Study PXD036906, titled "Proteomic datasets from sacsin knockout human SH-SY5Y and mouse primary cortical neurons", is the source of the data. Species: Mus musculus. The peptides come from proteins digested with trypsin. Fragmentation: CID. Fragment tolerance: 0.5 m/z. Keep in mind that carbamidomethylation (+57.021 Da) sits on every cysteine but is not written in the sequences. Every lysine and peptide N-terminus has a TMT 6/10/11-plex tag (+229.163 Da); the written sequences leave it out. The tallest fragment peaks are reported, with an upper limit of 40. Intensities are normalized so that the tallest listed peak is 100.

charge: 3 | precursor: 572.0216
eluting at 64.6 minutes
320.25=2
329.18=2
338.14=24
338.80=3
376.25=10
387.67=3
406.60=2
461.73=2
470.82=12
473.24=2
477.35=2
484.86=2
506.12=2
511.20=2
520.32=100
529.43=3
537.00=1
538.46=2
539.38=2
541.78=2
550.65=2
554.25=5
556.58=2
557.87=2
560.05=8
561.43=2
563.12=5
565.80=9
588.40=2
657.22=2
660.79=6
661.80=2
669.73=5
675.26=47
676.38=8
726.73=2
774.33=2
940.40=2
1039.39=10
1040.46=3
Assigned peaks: y1 (376.25), y4 (675.26), y4^2+ (338.14), y5^2+ (387.67), b6^2+ (406.60), b7 (940.40), b7^2+ (470.82), b8 (1039.39), b8^2+ (520.32), b11^2+ (669.73), y4-18 (657.22), b7-18^2+ (461.73), b11-18^2+ (660.79), p-18^3+ (565.80), y4 13C (676.38), b8 13C (1040.46)
Candidate: SLPALTQVPTTK, 90%
Calculated mass: 1713.0442 Da | Intensity explained: 81% | Bonds covered: 4 of 11 | Organism: Mus musculus